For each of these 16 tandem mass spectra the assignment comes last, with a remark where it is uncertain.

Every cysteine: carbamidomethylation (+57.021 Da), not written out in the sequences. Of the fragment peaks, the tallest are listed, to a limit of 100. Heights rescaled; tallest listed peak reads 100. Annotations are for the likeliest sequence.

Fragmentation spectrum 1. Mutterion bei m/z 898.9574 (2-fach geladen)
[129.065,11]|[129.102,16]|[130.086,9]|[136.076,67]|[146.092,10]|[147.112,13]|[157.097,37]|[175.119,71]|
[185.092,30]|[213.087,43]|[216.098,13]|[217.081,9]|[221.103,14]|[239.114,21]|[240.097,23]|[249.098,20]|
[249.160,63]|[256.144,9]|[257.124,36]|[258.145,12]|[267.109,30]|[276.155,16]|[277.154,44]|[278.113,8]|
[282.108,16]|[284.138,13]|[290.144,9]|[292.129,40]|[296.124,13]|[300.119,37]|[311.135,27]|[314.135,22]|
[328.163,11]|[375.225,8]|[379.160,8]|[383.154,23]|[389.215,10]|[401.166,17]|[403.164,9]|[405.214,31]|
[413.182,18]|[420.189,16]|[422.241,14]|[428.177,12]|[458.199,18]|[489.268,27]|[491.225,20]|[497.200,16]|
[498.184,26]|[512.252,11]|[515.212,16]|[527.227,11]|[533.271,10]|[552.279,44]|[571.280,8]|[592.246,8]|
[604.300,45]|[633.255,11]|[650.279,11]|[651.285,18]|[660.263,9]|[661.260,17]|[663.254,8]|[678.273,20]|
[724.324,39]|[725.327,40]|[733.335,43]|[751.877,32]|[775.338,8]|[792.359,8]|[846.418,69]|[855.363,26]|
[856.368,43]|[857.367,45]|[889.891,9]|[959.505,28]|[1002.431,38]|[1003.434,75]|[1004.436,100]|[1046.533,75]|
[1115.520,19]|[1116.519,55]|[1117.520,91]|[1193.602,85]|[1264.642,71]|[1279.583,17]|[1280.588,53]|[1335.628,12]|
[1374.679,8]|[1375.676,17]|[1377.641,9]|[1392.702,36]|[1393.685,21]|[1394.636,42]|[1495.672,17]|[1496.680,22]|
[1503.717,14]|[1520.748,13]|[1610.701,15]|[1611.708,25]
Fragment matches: no ion series assigned
Ranking: no reliable match
Observed mass: 1795.900 Da

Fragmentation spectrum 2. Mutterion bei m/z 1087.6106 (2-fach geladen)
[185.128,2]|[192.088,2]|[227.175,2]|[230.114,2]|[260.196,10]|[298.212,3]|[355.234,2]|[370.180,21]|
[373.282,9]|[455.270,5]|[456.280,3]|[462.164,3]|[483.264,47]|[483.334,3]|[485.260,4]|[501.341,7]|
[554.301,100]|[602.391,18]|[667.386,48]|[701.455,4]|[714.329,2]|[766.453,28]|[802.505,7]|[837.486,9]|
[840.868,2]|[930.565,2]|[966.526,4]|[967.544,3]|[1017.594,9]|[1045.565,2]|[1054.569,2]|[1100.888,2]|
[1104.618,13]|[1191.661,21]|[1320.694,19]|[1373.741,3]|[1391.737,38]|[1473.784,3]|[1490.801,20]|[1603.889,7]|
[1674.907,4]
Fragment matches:
y2	260.196
int. LLA	298.212
int. QII	355.234
y3	373.282
int. TQII	456.280
y4-H2O	483.334
y4	501.341
y5	602.391
y6	701.455
y7	802.505
y8	930.565
y9	1017.594
y10	1104.618
y11	1191.661
y12	1320.694
y13-H2O	1373.741
y13	1391.737
b14	1473.784
y14	1490.801
y15	1603.889
y16	1674.907
Ranking:
1. CLLLALVAESSSQTVTQIIK	99%
Precursor mass error: +1.8 ppm
Intensity explained: 41%
Protein match: HEAT repeat-containing protein 6 (HEATR6, Q6AI08)
Observed mass: 2173.207 Da
Residues whose order the peaks leave open: C1-L4, I19-K20

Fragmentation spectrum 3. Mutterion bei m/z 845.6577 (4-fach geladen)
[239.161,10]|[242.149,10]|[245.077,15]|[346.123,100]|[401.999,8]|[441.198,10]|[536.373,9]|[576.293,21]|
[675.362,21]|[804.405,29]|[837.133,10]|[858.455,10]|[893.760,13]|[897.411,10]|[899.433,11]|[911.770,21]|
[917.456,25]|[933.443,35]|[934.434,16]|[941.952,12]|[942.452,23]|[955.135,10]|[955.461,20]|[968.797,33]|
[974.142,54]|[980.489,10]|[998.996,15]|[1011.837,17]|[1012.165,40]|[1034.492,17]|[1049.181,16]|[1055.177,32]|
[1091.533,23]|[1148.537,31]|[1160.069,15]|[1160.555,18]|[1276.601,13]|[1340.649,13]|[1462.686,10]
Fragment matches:
int. QL	242.149
int. DE	245.077
b3	346.123
b4-H2O	441.198
y4	576.293
y5	675.362
y6	804.405
y21(3+)	893.760
y7	933.443
y7 iso1	934.434
y15(2+)	941.952
y15(2+) iso1	942.452
y23(3+)	955.135
y23(3+) iso1	955.461
y24(3+)	974.142
y25(3+)	1011.837
y25(3+) iso1	1012.165
y8	1034.492
y17(2+)	1091.533
y9	1148.537
y18(2+)	1160.069
y18(2+) iso1	1160.555
y10	1276.601
Ranking:
1. TDELGLASSWHWISLKDYQNTEEVCQLR at M+1	99%
Intensity explained: 70%
Protein match: Kinetochore-associated protein 1 (KNTC1, P50748)
Observed mass: 3378.602 Da (M+1 peak)
Residues whose order the peaks leave open: T1-E3, L6-A7, S8-W10, W12-I13, S14-Y18, C25-R28

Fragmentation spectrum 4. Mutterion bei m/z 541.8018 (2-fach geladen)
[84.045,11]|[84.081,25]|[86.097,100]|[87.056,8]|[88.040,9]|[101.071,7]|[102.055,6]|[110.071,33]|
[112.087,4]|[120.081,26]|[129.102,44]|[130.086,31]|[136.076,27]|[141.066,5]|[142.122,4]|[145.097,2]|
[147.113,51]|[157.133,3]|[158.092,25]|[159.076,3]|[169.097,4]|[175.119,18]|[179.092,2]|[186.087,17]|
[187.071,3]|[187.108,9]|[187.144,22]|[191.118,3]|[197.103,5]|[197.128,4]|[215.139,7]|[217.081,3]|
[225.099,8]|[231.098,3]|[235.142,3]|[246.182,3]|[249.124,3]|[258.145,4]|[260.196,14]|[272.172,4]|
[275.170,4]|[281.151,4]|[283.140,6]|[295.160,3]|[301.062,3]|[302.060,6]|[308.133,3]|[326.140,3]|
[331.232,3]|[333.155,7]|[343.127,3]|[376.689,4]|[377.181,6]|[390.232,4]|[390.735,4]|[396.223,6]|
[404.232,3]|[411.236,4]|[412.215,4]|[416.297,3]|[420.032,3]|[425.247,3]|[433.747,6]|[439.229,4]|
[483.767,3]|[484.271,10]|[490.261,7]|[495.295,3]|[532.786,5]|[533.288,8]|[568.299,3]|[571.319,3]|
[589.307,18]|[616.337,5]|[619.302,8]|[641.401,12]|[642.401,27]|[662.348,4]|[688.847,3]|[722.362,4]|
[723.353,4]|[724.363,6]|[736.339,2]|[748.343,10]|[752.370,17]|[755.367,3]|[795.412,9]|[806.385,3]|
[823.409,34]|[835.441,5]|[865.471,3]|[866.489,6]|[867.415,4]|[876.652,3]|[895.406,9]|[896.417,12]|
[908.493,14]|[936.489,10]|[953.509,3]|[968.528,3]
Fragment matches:
imm. Q-NH3	84.045
imm. K-NH3	84.081
imm. L/I	86.097
imm. N	87.056
imm. Q	101.071
a1	102.055
imm. H	110.071
y1-H2O	129.102
y1-NH3	130.086
y1	147.113
b2	217.081
y2-NH3	258.145
y2	275.170
y7-NH3(2+)	425.247
prec-H2O(2+)	532.786
prec-NH3(2+)	533.288
a8	908.493
b8	936.489
Ranking:
1. [Acetyl]-SSNLVKHQK	75%
2. RDAFVYAIK	5%
Observed mass: 1081.589 Da

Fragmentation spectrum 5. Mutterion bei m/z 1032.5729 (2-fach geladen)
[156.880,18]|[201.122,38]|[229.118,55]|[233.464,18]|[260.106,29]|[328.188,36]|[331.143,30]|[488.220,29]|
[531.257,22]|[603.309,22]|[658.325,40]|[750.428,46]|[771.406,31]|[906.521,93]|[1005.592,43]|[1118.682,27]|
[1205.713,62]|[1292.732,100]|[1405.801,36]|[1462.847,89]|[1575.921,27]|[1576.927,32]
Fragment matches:
a2	201.122
b2	229.118
int. VC	260.106
b3	328.188
int. CLG	331.143
b4	488.220
b6	658.325
y5	750.428
b7	771.406
y7	906.521
y8	1005.592
y9	1118.682
y10	1205.713
y11	1292.732
y12	1405.801
y13	1462.847
y14	1575.921
y14 iso1	1576.927
Ranking:
1. DLVCLGLSSIVGVWYLLR at M+1	99%
Intensity explained: 91%
Protein match: Signal peptide peptidase (HM13, Q8TCT9)
Observed mass: 2063.131 Da (M+1 peak)
Residues whose order the peaks leave open: D1-L2, G12-V13, W14-R18

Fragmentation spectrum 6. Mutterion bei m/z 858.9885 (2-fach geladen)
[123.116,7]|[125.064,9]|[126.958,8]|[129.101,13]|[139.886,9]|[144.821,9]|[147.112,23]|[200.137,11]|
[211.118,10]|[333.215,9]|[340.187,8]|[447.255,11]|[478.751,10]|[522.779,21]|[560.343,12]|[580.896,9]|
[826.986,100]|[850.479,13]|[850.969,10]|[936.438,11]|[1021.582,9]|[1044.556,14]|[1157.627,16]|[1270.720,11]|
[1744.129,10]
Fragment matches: no ion series assigned
Ranking: no confident match
Observed mass: 1715.962 Da

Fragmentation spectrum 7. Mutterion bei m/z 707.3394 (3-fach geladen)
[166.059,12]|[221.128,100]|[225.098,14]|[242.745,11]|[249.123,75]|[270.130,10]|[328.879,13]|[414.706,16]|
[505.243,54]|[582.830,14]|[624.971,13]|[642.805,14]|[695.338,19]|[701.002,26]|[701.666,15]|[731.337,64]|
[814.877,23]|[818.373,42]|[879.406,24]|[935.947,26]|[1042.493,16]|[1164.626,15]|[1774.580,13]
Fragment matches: no ion series assigned
Ranking: unknown
Observed mass: 2118.996 Da

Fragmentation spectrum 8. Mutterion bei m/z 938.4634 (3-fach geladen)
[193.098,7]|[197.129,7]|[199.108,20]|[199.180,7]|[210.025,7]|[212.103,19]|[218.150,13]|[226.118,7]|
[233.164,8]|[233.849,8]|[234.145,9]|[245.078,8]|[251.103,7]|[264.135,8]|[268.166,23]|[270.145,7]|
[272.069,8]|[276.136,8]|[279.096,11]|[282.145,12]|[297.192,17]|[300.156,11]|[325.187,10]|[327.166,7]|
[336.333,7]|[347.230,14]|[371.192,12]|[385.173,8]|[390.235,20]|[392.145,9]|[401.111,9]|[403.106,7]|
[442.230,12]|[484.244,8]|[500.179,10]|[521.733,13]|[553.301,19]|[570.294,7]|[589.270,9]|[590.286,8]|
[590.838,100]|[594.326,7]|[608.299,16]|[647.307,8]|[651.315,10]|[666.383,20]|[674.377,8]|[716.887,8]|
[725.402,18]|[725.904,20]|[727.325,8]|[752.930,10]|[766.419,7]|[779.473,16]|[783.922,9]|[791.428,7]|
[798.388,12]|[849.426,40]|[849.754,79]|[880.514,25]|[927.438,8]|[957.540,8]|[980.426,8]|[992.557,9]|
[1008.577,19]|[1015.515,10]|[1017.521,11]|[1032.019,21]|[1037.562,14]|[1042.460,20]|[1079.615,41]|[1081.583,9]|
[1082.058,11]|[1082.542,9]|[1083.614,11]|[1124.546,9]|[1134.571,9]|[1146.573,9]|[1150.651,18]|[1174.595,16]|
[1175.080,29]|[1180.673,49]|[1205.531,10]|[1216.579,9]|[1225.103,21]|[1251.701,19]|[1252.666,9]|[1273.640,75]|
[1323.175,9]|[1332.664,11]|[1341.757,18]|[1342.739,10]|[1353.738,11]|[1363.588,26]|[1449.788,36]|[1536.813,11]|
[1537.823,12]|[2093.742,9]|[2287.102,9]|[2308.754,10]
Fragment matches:
b3(2+)	212.103
y2	218.150
b2	276.136
int. PTT-H2O	282.145
int. PTT	300.156
y6-NH3(2+)	325.187
int. PTTA	371.192
y4	390.235
int. FED	392.145
int. PTTAA	442.230
b8(2+)	521.733
y5	553.301
int. PTTAAQ	570.294
b5	651.315
y6	666.383
y14-NH3(2+)	716.887
y14(2+)	725.402
y14(2+) iso1	725.904
y7	779.473
b6	798.388
y8	880.514
b7	927.438
y9	1008.577
b8	1042.460
y10	1079.615
y11	1150.651
b9	1205.531
y12	1251.701
b11	1363.588
y14	1449.788
y15	1536.813
y15 iso1	1537.823
Ranking:
1. M[Oxidation]KFDIFEDYASPTTAAQTLLYTAAK at M+1	99%
Intensity explained: 34%
Protein match: Importin-8 (IPO8, O15397)
Observed mass: 2812.368 Da (M+1 peak)
Residues whose order the peaks leave open: M1-K2, D4-I5, P12-T13, T22-A23, A24-K25

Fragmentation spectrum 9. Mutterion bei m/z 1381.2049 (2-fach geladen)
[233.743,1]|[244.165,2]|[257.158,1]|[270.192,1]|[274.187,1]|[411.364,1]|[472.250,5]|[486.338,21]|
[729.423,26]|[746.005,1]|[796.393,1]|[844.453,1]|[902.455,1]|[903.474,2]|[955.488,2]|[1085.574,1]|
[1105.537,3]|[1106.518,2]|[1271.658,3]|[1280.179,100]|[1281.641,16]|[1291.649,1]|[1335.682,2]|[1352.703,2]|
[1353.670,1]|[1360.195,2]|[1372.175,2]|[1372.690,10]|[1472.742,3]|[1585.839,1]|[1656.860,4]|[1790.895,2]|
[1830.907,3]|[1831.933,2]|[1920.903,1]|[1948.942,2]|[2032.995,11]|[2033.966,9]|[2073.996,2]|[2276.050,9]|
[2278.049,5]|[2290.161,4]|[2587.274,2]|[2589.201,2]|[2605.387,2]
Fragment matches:
y2-NH3	257.158
int. LR	270.192
y2	274.187
b4	472.250
y4	486.338
y6	729.423
b7-NH3	796.393
y7	844.453
y8-NH3	955.488
y9	1085.574
b9	1105.537
b11-H2O	1271.658
y21(2+)	1280.179
prec-H2O(2+)	1372.175
prec-NH3(2+)	1372.690
y12	1472.742
y13	1585.839
y14	1656.860
y16	1948.942
b17	2032.995
b17 iso1	2033.966
b19	2276.050
y19	2290.161
b22	2587.274
Ranking:
1. SDLRPMLYEAICNLLQDQDLVVR	99%
Precursor mass error: +0.5 ppm
Intensity explained: 80%
Protein match: Importin-11 (IPO11, Q9UI26)
Observed mass: 2760.395 Da
Residues whose order the peaks leave open: S1-D2, L3-R4, P5-L7, Y8-E9, C12-L14, L15-Q16, Q18-D19, L20-V21

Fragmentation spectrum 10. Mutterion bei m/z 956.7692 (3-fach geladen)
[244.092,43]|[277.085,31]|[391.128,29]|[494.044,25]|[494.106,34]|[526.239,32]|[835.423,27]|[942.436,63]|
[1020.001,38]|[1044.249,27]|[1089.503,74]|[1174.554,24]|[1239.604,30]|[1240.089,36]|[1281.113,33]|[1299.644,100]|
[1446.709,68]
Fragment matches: no ion series assigned
Ranking: unassigned
Observed mass: 2867.286 Da

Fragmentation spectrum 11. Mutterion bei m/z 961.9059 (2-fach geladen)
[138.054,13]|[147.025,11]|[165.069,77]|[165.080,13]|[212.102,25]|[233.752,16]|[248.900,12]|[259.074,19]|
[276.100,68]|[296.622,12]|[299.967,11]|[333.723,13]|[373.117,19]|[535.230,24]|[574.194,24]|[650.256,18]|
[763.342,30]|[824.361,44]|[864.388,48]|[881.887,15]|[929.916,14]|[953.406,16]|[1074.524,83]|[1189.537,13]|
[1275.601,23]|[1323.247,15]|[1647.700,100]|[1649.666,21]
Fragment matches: no ion series assigned
Ranking: no peptide assigned
Observed mass: 1921.797 Da

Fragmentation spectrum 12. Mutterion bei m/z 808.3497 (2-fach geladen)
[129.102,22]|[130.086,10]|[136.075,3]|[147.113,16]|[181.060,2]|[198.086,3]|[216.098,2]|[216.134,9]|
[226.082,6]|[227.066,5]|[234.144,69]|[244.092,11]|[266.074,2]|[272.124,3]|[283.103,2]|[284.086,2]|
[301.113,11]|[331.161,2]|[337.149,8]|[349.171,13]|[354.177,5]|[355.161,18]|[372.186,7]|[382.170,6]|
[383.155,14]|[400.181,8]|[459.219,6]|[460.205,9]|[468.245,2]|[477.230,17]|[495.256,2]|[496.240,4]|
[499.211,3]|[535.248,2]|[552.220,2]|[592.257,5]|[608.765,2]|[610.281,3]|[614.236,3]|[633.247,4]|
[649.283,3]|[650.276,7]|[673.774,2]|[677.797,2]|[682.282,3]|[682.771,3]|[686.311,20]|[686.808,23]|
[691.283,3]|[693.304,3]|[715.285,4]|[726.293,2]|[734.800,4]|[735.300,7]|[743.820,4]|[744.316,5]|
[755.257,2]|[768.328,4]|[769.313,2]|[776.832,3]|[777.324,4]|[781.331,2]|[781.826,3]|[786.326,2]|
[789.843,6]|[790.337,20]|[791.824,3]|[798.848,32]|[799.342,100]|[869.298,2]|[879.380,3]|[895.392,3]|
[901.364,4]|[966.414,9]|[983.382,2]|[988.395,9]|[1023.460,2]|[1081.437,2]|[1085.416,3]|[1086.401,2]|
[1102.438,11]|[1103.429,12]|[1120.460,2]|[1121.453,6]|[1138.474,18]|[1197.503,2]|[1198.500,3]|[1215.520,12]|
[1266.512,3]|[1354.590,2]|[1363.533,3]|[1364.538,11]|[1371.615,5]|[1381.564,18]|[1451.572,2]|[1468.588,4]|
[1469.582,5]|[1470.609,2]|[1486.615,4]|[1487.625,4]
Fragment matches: no ion series assigned
Ranking: not identified
Observed mass: 1614.685 Da

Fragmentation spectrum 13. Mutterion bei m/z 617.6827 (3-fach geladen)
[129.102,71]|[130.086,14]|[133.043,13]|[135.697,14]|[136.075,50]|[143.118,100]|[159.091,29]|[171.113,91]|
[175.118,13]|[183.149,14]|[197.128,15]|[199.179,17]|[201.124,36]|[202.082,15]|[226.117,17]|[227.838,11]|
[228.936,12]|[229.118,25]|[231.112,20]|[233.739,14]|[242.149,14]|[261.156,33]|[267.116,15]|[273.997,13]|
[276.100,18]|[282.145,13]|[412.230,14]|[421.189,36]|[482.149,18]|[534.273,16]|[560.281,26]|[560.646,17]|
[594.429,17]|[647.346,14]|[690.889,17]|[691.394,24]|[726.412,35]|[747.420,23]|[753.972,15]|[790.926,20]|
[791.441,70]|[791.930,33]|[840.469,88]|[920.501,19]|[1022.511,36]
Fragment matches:
y1-H2O	129.102
y1-NH3	130.086
imm. C(cam)	133.043
a2	143.118
b2	171.113
y2	261.156
y3	421.189
y4	534.273
y14(3+)	560.646
y5	647.346
y11(2+)	690.889
y11(2+) iso1	691.394
y12(2+)	726.412
y13(2+)	790.926
y13(2+) iso1	791.441
y13(2+) iso2	791.930
y14(2+)	840.469
Ranking:
1. AVVEAVHRLDLILCNK at M+1	99%
Intensity explained: 56%
Protein match: Nonsense-mediated mRNA decay factor SMG5 (SMG5, Q9UPR3)
Observed mass: 1850.026 Da (M+1 peak)
Residues whose order the peaks leave open: A1-V2, V6-L11, N15-K16

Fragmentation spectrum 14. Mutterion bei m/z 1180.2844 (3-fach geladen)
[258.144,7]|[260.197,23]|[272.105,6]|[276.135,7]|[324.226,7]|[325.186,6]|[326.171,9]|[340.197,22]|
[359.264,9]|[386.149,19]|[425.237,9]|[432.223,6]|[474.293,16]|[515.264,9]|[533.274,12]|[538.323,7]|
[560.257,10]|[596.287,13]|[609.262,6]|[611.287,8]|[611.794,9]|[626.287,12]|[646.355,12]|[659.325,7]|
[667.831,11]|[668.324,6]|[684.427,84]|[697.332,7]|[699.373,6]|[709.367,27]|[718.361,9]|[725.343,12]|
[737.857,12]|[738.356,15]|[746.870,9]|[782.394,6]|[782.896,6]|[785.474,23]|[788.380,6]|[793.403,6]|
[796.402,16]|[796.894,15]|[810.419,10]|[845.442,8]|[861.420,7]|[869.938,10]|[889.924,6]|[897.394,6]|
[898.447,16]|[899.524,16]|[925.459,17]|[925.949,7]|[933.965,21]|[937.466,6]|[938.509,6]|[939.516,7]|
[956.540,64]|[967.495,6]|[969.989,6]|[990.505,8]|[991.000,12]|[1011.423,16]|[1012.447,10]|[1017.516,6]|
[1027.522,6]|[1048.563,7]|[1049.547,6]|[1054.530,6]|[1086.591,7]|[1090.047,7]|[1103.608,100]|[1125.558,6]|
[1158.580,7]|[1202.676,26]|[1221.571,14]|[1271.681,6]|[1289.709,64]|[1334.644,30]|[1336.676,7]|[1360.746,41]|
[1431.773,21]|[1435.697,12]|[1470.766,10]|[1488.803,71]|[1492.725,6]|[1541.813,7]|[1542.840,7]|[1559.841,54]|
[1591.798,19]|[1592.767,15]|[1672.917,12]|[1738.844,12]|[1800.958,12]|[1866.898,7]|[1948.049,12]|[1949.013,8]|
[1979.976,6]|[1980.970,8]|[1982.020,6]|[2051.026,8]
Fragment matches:
int. TGV	258.144
y2	260.197
int. FGA	276.135
int. PLI	324.226
int. NPL	325.186
int. PLD	326.171
int. PNK	340.197
y3	359.264
int. PLDV	425.237
y4	474.293
int. PLDVI	538.323
b11(2+)	611.287
b11(2+) iso1	611.794
b12-NH3(2+)	659.325
b12(2+)	667.831
b12(2+) iso1	668.324
y6	684.427
b13(2+)	718.361
b14-H2O(2+)	737.857
b14-NH3(2+)	738.356
b14(2+)	746.870
y7	785.474
b15(2+)	796.402
b15(2+) iso1	796.894
b16-NH3(2+)	861.420
b16(2+)	869.938
b17-NH3(2+)	889.924
b8	897.394
b17(2+)	898.447
y8	899.524
b18-NH3(2+)	925.459
b18-NH3(2+) iso1	925.949
b18(2+)	933.965
y9-H2O	938.509
y9-NH3	939.516
y9	956.540
b19(2+)	990.505
b19(2+) iso1	991.000
b9	1011.423
b20-NH3(2+)	1017.516
b21(2+)	1054.530
y10-NH3	1086.591
b22(2+)	1090.047
y10	1103.608
b23(2+)	1125.558
y11	1202.676
b11	1221.571
y12-H2O	1271.681
y12	1289.709
b12	1334.644
y13	1360.746
y14	1431.773
b13	1435.697
y15-H2O	1470.766
y15	1488.803
b14	1492.725
y16-H2O	1541.813
y16-NH3	1542.840
y16	1559.841
b15	1591.798
y17	1672.917
b16	1738.844
y19	1800.958
b18	1866.898
y20	1948.049
b19	1979.976
b19 iso1	1980.970
b20	2051.026
Ranking:
1. [Acetyl]-GDN[Deamidated]PNKPMNPLITGVFGAIAGAASVFGNTPLDVIK	35%
2. [Acetyl]-GDNPN[Deamidated]KPMNPLITGVFGAIAGAASVFGNTPLDVIK	30%
3. [Acetyl]-GDNPNKPMN[Deamidated]PLITGVFGAIAGAASVFGNTPLDVIK	25%
Protein match: Tricarboxylate transport protein, mitochondrial (SLC25A1, P53007)
Observed mass: 3537.831 Da

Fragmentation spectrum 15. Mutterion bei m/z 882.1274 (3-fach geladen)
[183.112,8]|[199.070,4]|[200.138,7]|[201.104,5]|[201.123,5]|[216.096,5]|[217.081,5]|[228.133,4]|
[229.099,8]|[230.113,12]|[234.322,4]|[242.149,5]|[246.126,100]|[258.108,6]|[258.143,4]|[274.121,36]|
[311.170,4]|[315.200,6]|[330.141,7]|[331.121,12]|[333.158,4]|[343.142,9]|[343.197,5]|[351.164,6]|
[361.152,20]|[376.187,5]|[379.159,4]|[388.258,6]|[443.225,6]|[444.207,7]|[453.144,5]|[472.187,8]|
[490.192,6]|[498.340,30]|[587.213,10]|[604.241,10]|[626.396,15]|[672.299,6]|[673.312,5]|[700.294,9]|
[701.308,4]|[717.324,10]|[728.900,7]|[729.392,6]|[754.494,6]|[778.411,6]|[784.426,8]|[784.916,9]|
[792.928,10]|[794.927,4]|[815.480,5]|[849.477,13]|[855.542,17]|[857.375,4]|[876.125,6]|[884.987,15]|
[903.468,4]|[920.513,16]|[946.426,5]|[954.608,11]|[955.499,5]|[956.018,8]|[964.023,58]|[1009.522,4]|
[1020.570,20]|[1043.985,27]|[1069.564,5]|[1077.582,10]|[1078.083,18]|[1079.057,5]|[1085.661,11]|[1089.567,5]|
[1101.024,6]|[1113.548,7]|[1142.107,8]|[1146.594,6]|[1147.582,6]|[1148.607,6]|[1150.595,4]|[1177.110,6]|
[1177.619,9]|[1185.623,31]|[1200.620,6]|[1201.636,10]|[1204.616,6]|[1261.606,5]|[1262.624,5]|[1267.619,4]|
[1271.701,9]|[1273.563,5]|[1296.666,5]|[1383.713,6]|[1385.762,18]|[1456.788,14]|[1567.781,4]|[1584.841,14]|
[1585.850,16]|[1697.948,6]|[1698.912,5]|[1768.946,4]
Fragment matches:
int. LS-H2O	183.112
int. SE-H2O	199.070
int. NI-CO	200.138
int. LS	201.123
int. SE	217.081
int. NI	228.133
int. SAA	230.113
int. IQ	242.149
a2	246.126
b2	274.121
int. SEN	331.121
a3	333.158
b3-H2O	343.142
int. ISAA	343.197
b3	361.152
int. LSEN	444.207
b4-H2O	472.187
b4	490.192
y4	498.340
b5-NH3	587.213
b5	604.241
y5	626.396
b6-NH3	700.294
b6-NH3 iso1	701.308
b6	717.324
y13(2+)	728.900
y13(2+) iso1	729.392
y6	754.494
y14-NH3(2+)	784.426
y14-NH3(2+) iso1	784.916
y14(2+)	792.928
y15(2+)	849.477
y7	855.542
b8-H2O	857.375
prec-NH3(3+)	876.125
y16(2+)	884.987
y17(2+)	920.513
b9	946.426
y8	954.608
y18-NH3(2+)	955.499
y18(2+)	964.023
y19(2+)	1020.570
y20(2+)	1077.582
y20(2+) iso1	1078.083
y9	1085.661
y21(2+)	1142.107
y22-NH3(2+)	1177.110
y22-NH3(2+) iso1	1177.619
y22(2+)	1185.623
y11	1271.701
y12	1385.762
y13	1456.788
y14	1584.841
y14 iso1	1585.850
y15	1697.948
y16	1768.946
Ranking:
1. CLSENISAAIQANGEMVTKQPLIR at M+1	99%
Intensity explained: 74%
Protein match: Exportin-1 (XPO1, O14980)
Observed mass: 2643.360 Da (M+1 peak)
Residues whose order the peaks leave open: C1-L2, G14-E15, P21-R24

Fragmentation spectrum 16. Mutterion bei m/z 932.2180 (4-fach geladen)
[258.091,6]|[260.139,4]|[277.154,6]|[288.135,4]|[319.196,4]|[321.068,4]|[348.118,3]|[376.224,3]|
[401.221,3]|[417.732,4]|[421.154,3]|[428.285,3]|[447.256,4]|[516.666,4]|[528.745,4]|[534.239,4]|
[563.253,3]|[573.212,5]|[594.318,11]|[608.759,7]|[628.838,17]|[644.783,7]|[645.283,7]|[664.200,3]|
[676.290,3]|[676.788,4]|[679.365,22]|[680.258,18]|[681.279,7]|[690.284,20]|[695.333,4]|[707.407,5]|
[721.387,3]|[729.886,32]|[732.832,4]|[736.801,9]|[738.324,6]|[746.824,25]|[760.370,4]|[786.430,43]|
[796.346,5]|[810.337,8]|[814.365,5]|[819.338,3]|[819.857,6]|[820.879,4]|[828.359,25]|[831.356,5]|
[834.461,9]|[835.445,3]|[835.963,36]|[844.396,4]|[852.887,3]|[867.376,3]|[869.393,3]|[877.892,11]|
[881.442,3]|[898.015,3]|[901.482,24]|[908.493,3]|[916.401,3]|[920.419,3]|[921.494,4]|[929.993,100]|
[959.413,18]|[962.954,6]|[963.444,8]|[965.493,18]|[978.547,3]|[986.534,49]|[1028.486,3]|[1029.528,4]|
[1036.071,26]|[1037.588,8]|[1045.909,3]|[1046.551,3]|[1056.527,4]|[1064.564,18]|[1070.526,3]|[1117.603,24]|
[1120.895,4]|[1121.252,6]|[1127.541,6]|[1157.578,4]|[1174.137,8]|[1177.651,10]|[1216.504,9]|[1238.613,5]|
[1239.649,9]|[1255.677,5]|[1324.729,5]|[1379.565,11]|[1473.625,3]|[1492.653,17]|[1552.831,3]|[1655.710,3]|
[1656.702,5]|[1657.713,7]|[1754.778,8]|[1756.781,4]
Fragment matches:
int. PC	258.091
int. YL	277.154
int. GMV	288.135
b3-H2O	348.118
int. LYV	376.224
int. VIGM	401.221
y6(2+)	417.732
int. PCY	421.154
b9(2+)	528.745
int. PCYL	534.239
b10(2+)	608.759
y10(2+)	628.838
y11(2+)	679.365
b11-H2O(2+)	681.279
b11(2+)	690.284
y12(2+)	729.886
b12-NH3(2+)	738.324
b12(2+)	746.824
y13(2+)	786.430
b13-NH3(2+)	819.857
b13(2+)	828.359
b7	831.356
y6	834.461
y14(2+)	835.963
b14-NH3(2+)	869.393
b14(2+)	877.892
y15(2+)	901.482
y16-NH3(2+)	921.494
y16(2+)	929.993
b8	959.413
b16(2+)	962.954
b16(2+) iso1	963.444
y17(2+)	986.534
y18(2+)	1036.071
y19(2+)	1117.603
y28(3+)	1120.895
y20(2+)	1174.137
b10	1216.504
y10-NH3	1239.649
y21(2+)	1255.677
b11	1379.565
b12	1492.653
b13	1655.710
b13 iso1	1656.702
b13 iso2	1657.713
b14	1754.778
Ranking:
1. DSYPRPDQPCYLYVIGMVLTTPLPDELNFRR	99%
Precursor mass error: +1.3 ppm
Intensity explained: 70%
Protein match: Endoribonuclease Dicer (DICER1, Q9UPY3)
Observed mass: 3724.843 Da
Residues whose order the peaks leave open: D1-Y3, P4-D7, P22-D25, E26-R31

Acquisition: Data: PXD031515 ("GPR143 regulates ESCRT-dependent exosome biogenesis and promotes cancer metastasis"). The biological source of the sample is Homo sapiens. Instrument of acquisition: Q Exactive.